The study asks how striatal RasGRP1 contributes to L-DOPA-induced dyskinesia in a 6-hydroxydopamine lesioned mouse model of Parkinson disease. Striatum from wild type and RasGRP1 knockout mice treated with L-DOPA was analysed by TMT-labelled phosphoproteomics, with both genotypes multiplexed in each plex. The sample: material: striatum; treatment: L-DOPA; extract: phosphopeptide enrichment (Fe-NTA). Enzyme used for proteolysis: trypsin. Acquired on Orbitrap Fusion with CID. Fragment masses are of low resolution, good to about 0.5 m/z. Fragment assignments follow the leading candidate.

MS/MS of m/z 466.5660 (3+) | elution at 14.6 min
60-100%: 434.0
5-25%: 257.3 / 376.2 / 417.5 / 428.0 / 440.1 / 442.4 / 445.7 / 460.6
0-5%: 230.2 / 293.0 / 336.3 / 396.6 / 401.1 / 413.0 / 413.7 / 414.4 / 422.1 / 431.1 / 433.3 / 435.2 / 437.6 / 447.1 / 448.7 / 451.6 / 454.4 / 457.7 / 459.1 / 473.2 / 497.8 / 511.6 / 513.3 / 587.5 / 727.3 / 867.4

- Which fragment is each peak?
  y2^2 (257.3), y4^2 (336.3), y1 (376.2), y5^2 (401.1), p-H3PO4^3 (434.0), p-H2O^3 (460.6), y2 (513.3), b5 (727.3)

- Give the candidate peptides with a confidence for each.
  (tmt)-GSGS(ph)ESAHK(tmt)
Assignment confidence: probable
Could also be: (tmt)-GS(ph)GSESAHK(tmt) - outside chance
The site of the modification is ambiguous.

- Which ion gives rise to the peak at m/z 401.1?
  At m/z 401.1 the ion is y5^2, which denotes the last 5 residues (ESAHK), charge 2+.